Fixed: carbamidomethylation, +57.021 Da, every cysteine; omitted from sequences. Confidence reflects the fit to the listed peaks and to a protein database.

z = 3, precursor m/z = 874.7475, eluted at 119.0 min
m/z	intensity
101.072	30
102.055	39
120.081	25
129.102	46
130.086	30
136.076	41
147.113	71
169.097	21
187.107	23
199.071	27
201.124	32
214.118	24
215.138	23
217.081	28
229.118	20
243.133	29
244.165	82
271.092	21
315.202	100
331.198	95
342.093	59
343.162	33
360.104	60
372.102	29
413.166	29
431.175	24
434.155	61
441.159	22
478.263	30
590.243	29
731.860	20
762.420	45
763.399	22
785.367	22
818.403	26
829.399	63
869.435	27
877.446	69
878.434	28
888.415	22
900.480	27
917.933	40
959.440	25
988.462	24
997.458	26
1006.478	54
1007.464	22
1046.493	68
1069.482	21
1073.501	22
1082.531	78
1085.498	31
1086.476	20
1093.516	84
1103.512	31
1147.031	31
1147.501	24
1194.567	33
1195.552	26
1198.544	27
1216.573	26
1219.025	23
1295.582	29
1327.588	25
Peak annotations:
  101.072 Imm-Q
  102.055 a1
  120.081 Imm-F
  129.102 y1-H2O
  130.086 y1-NH3
  147.113 y1
  215.138 internal-IE-CO
  217.081 a2
  243.133 internal-IE
  244.165 y2
  331.198 y3
  342.093 b3-H2O
  360.104 b3
  441.159 b4-H2O
  478.263 y4
  762.420 y7
  877.446 y8
  988.462 y9-H2O
  997.458 y18^2
  1006.478 y9
  1082.531 y20^2
  1085.498 b10
  1093.516 y10
  1194.567 y11
  1327.588 b12
Proposed peptides:
* EDDVGIERGNIETTSEDGQVFSPK, 99%
Modified residues: none; Molecular formula: C109H172N30O45; Precursor mass error: +4.3 ppm; Share of listed intensity explained: 49%; Order not shown by the fragments: E1-D3, G5-I6, E7-N10, I11-E12, G18-V20

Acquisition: Sample: Homo sapiens. Conditions of this sample: material: colorectal tissue, microdissected cells (FFPE); clinical group: adenoma. Digest: trypsin. For these spectra the fragmentation method was HCD.